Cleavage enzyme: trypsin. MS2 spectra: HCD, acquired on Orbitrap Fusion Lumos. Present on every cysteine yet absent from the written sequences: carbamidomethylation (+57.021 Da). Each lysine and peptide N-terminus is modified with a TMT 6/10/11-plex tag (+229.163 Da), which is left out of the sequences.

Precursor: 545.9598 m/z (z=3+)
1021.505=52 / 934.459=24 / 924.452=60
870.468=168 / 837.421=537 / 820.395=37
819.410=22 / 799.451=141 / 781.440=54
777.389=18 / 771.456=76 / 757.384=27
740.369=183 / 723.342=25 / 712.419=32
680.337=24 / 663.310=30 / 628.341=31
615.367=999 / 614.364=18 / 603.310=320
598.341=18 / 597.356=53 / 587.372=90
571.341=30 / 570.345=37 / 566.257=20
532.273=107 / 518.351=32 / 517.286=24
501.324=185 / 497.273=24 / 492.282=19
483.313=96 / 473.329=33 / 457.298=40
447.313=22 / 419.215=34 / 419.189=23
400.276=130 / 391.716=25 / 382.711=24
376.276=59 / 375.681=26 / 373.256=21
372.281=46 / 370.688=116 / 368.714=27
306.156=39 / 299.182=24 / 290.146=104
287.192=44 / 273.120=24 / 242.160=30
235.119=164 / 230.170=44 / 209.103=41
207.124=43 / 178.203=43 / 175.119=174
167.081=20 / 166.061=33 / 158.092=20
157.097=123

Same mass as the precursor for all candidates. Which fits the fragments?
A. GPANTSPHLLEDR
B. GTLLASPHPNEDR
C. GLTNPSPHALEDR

(C)

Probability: 99%
Ion assignments:
158.092,y1-NH3
175.119,y1
207.124,int(PH-CO)
209.103,int(HA)
230.170,intact tag
235.119,int(PH)
273.120,y2-NH3
287.192,b1
290.146,y2
306.156,int(PHA)
370.688,y6++
372.281,a2
400.276,b2
419.189,y3
419.215,y7++
473.329,a3
483.313,b3-H2O
501.324,b3
517.286,b8++
532.273,y4
587.372,a4
597.356,b4-H2O
598.341,b4-NH3
603.310,y5
615.367,b4
663.310,int(PHALED)
712.419,b5
723.342,y6-NH3
740.369,y6
771.456,a6
781.440,b6-H2O
799.451,b6
819.410,y7-H2O
820.395,y7-NH3
837.421,y7
924.452,y8
1021.505,y9